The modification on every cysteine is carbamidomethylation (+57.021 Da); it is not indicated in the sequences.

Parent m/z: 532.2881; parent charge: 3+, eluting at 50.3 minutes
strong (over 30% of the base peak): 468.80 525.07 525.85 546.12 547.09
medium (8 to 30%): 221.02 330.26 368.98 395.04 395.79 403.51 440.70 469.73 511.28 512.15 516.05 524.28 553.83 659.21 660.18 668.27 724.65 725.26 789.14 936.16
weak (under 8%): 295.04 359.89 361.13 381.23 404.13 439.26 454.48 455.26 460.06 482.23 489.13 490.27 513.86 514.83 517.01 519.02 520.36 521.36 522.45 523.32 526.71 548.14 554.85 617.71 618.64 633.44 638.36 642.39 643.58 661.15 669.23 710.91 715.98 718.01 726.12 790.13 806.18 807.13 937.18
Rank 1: M[+15.9949]KEIAEAFLGQTIK 99%
Modifications: oxidation on M1 | Elemental formula: C71H119N17O22S | Monoisotopic mass: 1593.8436 Da | Share of listed intensity explained: 56% | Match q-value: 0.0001 | Order taken from the database: M1-E6
Identified fragments: y3 (361.13); y4 (489.13); y5 (546.12); y6 (659.21); y6^2+ (330.26); y7 (806.18); y7^2+ (403.51); y8^2+ (439.26); b7 (789.14); b8 (936.16); b8^2+ (468.80); b9^2+ (525.07); b10^2+ (553.83); b11^2+ (617.71); b12^2+ (668.27); b13^2+ (725.26); b9-H2O^2+ (516.05); y5 M+1 (547.09); b7 M+1 (790.13); y7 M+1 (807.13); b8 M+1 (937.18)

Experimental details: Digest: trypsin. Note that fragmentation was by CID. The fragment scans are low resolution (about ±0.5 m/z).